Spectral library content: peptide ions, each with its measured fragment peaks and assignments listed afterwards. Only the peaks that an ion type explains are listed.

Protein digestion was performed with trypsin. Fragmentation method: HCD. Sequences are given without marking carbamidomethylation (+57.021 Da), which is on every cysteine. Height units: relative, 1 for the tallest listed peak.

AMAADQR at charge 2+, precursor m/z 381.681
84.045/0.157 (Imm-Q-NH3)
101.071/0.152 (Imm-Q)
104.053/0.256 (Imm-M)
112.087/0.087 (Imm-R-NH3)
158.092/0.058 (y1-NH3)
175.090/1.000 (a2)
175.119/0.352 (y1)
203.085/0.352 (b2)
303.178/0.865 (y2)
401.174/0.059 (y3-NH3)
489.241/0.240 (y4)
560.278/0.755 (y5)
Reliability: 0.98

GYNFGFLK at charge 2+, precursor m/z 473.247
84.081/0.093 (Imm-K-NH3)
86.097/0.303 (Imm-L/I)
87.056/0.145 (Imm-N)
120.081/0.293 (Imm-F)
129.102/0.116 (y1-H2O)
130.087/0.085 (y1-NH3)
136.076/0.812 (Imm-Y)
147.113/0.181 (y1)
177.103/0.014 (int(FG-CO))
193.097/1.000 (a2)
205.097/0.036 (int(FG))
221.092/0.106 (b2)
234.124/0.056 (int(NF-CO))
242.186/0.021 (y2-H2O)
260.197/0.121 (y2)
262.119/0.109 (int(NF))
278.114/0.017 (int(YN))
307.144/0.011 (a3)
318.183/0.015 (int(GFL))
319.140/0.125 (int(NFG))
335.134/0.017 (b3)
352.166/0.060 (int(FGF))
407.265/0.037 (y3)
464.288/0.108 (y4)
466.208/0.038 (int(NFGF))
611.355/0.093 (y5)
708.371/0.082 (y6-NH3)
725.399/0.164 (y6)
Reliability: 0.99